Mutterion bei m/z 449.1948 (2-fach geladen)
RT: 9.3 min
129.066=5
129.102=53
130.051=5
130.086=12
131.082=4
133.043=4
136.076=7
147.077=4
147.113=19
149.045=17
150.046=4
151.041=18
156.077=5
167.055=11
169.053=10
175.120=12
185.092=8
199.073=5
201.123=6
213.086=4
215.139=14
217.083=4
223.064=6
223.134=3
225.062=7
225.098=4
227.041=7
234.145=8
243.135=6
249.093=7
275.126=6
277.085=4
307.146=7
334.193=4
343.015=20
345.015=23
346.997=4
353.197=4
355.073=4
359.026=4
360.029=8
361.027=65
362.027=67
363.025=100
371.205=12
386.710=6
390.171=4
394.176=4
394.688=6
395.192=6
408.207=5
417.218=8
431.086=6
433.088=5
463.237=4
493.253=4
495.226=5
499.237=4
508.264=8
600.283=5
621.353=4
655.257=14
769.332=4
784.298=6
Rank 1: LEC[Carbamidomethyl]TSC[Carbamidomethyl]K
Confidence: fairly high, 90%
Could also be: n/a
Chemical formula: C34H60N10O14S2; Precursor mass error: +2.1 ppm; Cleavages seen: 6 of 6; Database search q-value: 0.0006
Interpreted peaks:
  147.113 y1+
  307.146 y2+
  394.176 y3+
  495.226 y4+
  655.257 y5+
  784.298 y6+
  243.135 b2+
  129.102 y1-H2O+
  130.086 y1-NH3+
  215.139 a2+
  133.043 C(cam) immonium

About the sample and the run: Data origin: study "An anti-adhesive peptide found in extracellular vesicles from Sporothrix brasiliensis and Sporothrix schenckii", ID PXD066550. Origin (species): Sporothrix sp. Cleaved with trypsin. The instrument was Orbitrap Exploris 480, and the fragmentation method was HCD.